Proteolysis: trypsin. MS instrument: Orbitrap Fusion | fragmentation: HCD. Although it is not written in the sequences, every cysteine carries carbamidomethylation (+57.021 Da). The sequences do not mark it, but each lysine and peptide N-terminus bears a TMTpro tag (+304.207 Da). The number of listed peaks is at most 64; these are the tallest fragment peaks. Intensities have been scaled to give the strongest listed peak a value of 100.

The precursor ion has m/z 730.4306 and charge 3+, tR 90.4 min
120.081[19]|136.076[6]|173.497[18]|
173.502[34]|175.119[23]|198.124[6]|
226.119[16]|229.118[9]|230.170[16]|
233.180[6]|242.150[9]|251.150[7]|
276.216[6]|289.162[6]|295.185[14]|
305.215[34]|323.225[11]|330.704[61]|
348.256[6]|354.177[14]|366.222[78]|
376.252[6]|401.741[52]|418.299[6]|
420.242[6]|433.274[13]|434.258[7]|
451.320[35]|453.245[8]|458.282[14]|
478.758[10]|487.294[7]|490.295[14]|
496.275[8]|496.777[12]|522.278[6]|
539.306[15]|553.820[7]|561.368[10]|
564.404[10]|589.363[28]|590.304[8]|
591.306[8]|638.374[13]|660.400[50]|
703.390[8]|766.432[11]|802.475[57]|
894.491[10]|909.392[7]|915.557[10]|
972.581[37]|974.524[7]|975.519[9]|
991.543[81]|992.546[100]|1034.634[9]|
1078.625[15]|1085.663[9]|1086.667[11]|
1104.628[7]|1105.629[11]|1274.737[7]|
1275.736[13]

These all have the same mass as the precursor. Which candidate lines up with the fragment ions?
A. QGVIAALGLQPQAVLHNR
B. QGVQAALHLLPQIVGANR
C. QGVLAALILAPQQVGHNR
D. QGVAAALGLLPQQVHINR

D
b and y ions matched in the spectrum: 7 for A, 7 for B, 5 for C and 18 for D.

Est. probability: 99%
Peaks accounted for: 175.119 (y1), 242.150 (int(VAA)), 289.162 (y2), 305.215 (cleaved tag), 354.177 (int(PQQ)), 433.274 (b1), 453.245 (int(PQQV)), 490.295 (b2), 496.275 (y8++), 522.278 (y4-NH3), 539.306 (y4), 561.368 (a3), 589.363 (b3), 590.304 (int(PQQVH)), 638.374 (y5), 660.400 (b4), 703.390 (int(PQQVHI)), 766.432 (y6), 802.475 (b6), 894.491 (y7), 915.557 (b7), 972.581 (b8), 974.524 (y8-NH3), 991.543 (y8), 992.546 (y8 isotope), 1085.663 (b9), 1086.667 (b9 isotope), 1104.628 (y9), 1274.737 (y11)